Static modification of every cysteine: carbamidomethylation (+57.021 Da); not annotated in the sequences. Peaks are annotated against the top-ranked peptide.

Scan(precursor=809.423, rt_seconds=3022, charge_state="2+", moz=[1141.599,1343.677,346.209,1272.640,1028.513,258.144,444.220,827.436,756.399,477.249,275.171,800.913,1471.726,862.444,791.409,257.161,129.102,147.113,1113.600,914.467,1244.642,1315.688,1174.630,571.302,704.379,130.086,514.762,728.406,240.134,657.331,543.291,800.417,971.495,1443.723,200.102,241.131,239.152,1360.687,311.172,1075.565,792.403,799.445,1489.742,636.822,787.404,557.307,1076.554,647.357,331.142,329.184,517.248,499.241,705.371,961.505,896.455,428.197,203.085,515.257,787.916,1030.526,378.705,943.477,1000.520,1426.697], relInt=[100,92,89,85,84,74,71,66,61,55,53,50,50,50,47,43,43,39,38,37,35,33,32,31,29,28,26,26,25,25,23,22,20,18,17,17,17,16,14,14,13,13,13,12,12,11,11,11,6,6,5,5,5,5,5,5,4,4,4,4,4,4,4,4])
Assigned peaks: 147.113 = y1 +K | 275.171 = y2 +Q | 346.209 = y3 +A | 477.249 = y4 +M | 647.357 = y6 +GL | 704.379 = y7 +G | 791.409 = y8 +S | 862.444 = y9 +A | 961.505 = y10 +V | 1075.565 = y11 +N | 1174.630 = y12 +V | 1360.687 = y14 +AD | 444.220 = b4 | 543.291 = b5 +V | 657.331 = b6 +N | 756.399 = b7 +V | 827.436 = b8 +A | 914.467 = b9 +S | 971.495 = b10 +G | 1028.513 = b11 +G | 514.762 = b11(2+) | 1141.599 = b12 +L | 571.302 = b12(2+) | 1272.640 = b13 +M | 636.822 = b13(2+) | 1343.677 = b14 +A | 1471.726 = b15 +Q | 129.102 = y1-H2O | 130.086 = y1-NH3 | 257.161 = y2-H2O | 258.144 = y2-NH3 | 329.184 = y3-NH3 | 241.131 = b2-NH3 | 896.455 = b9-H2O | 728.406 = a7 | 799.445 = a8 | 1000.520 = a11 | 1113.600 = a12 | 1244.642 = a13 | 1315.688 = a14 | 800.417 = prec-H2O(2+) | 800.913 = prec-NH3(2+) | 200.102 = int AQ | 203.085 = int MA | 331.142 = int MAQ
Leading candidate: TRADVNVASGGLMAQK
Probability correct: 0.99
Alternatives: none
Modified residues: none | Theoretical neutral mass: 1616.8304 Da | Bond coverage: 13 of 15 | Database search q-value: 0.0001

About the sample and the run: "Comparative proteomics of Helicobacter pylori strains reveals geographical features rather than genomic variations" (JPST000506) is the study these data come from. Sample conditions: organism: Helicobacter pylori. Digestion enzyme: trypsin.